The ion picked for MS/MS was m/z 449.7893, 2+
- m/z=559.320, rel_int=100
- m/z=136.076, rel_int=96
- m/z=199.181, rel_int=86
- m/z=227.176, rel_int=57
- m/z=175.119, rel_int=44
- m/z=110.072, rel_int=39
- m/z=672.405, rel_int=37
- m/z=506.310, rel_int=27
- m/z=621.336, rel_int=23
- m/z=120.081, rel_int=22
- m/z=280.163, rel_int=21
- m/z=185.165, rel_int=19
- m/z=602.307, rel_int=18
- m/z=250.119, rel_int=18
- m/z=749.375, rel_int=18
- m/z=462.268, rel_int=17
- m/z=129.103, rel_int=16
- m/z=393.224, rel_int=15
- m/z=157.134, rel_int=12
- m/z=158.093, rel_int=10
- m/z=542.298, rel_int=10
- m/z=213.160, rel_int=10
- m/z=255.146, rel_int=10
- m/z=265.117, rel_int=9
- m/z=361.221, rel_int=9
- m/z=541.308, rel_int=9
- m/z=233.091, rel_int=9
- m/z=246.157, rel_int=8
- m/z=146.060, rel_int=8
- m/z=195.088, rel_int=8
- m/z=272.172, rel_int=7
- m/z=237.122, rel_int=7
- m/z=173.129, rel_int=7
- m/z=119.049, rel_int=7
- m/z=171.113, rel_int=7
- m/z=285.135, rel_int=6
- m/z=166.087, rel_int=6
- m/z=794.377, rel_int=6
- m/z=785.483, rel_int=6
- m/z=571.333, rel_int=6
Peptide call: LLLPTSVR
ID confidence: 99%
Elemental formula: C41H75N11O11; Calculated mass: 897.5648 Da; Bond coverage: 6 of 7
Matched peaks:
- m/z=559.320, rel_int=100, label=y5
- m/z=136.076, rel_int=96, label=none
- m/z=199.181, rel_int=86, label=a2
- m/z=227.176, rel_int=57, label=b2
- m/z=175.119, rel_int=44, label=y1
- m/z=110.072, rel_int=39, label=none
- m/z=672.405, rel_int=37, label=y6
- m/z=506.310, rel_int=27, label=none
- m/z=621.336, rel_int=23, label=none
- m/z=120.081, rel_int=22, label=none
- m/z=280.163, rel_int=21, label=y5++
- m/z=185.165, rel_int=19, label=none
- m/z=602.307, rel_int=18, label=none
- m/z=250.119, rel_int=18, label=none
- m/z=749.375, rel_int=18, label=none
- m/z=462.268, rel_int=17, label=y4
- m/z=129.103, rel_int=16, label=none
- m/z=393.224, rel_int=15, label=none
- m/z=157.134, rel_int=12, label=none
- m/z=158.093, rel_int=10, label=y1-NH3
- m/z=542.298, rel_int=10, label=y5-NH3
- m/z=213.160, rel_int=10, label=none
- m/z=255.146, rel_int=10, label=none
- m/z=265.117, rel_int=9, label=none
- m/z=361.221, rel_int=9, label=y3
- m/z=541.308, rel_int=9, label=y5-H2O
- m/z=233.091, rel_int=9, label=none
- m/z=246.157, rel_int=8, label=none
- m/z=146.060, rel_int=8, label=none
- m/z=195.088, rel_int=8, label=none
- m/z=272.172, rel_int=7, label=none
- m/z=237.122, rel_int=7, label=none
- m/z=173.129, rel_int=7, label=none
- m/z=119.049, rel_int=7, label=none
- m/z=171.113, rel_int=7, label=none
- m/z=285.135, rel_int=6, label=none
- m/z=166.087, rel_int=6, label=none
- m/z=794.377, rel_int=6, label=none
- m/z=785.483, rel_int=6, label=y7
- m/z=571.333, rel_int=6, label=none

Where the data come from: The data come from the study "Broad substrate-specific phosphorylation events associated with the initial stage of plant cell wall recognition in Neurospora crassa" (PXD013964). The sample is from Neurospora crassa. Sample details: strain: FGSC 2489; genotype: wild type; medium: Vogel's salts, pre-grown on 2% sucrose; treatment: D-galacturonic acid + L-rhamnose; dose: 1 mM each; time: 2 minute. Protein cleavage by trypsin. MS used: Q Exactive.